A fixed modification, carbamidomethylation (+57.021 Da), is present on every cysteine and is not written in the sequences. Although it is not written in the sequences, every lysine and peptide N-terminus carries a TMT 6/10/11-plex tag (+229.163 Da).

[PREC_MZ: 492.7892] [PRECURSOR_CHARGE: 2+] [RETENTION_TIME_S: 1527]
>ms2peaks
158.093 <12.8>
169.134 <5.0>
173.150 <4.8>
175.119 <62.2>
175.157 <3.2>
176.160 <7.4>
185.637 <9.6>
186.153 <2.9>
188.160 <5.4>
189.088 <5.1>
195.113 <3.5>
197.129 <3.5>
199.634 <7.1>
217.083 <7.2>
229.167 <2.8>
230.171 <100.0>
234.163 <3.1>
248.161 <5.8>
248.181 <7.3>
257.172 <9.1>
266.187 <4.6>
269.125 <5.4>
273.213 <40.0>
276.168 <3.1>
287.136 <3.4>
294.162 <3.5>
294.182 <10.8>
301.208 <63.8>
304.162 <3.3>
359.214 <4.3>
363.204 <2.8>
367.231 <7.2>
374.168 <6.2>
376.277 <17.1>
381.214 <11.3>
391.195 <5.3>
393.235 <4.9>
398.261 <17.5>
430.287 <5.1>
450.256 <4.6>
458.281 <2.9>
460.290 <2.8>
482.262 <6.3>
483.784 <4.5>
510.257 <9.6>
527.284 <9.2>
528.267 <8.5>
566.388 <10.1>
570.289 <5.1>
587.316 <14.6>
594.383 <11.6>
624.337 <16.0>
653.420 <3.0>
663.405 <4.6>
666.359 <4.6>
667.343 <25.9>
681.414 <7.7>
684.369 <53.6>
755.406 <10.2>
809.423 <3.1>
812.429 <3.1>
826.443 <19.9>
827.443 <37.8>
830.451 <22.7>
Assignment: APPVSER
How sure: 99%
Chemical formula: C40[13C]4H74N11[15N]O13
Monoisotopic mass: 983.5603 Da
Precursor error: +3.6 ppm
Intensity explained: 66%
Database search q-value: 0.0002
Precursor neutral mass: 983.564 Da
Stretches of unproven order: P3-V4
Labelled peaks: tag ion at 230.17 | b1 at 301.21 | y1 at 175.12 | y6 at 684.37 | a1 at 273.21 | y6-NH3 at 667.34 | b2 at 398.26 | y5 at 587.32 | y1-NH3 at 158.09 | b4 at 594.38 | PPVS internal at 381.21 | PPV internal at 294.18 | a4 at 566.39 | PPVSE internal at 510.26 | b5 at 681.41 | SE internal at 217.08 | y3-NH3 at 374.17 | y3 at 391.20 | y5-NH3 at 570.29 | SE-CO internal at 189.09 | PV-CO internal at 169.13 | b5-H2O at 663.41 | y6-H2O at 666.36 | p-H2O(2+) at 483.78 | PP internal at 195.11 | PV internal at 197.13 | y5(2+) at 294.16 | y2-NH3 at 287.14 | y2 at 304.16 | a5 at 653.42

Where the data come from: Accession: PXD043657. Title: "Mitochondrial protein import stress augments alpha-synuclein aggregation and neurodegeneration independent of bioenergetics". Origin (species): Mus musculus. Recorded for this sample: material: spinal cord, Triton X-100 insoluble fraction; extract: 0.5% Triton X-100 insoluble fraction. The proteins were cleaved with trypsin. Mass spectrometer: Orbitrap Fusion Lumos.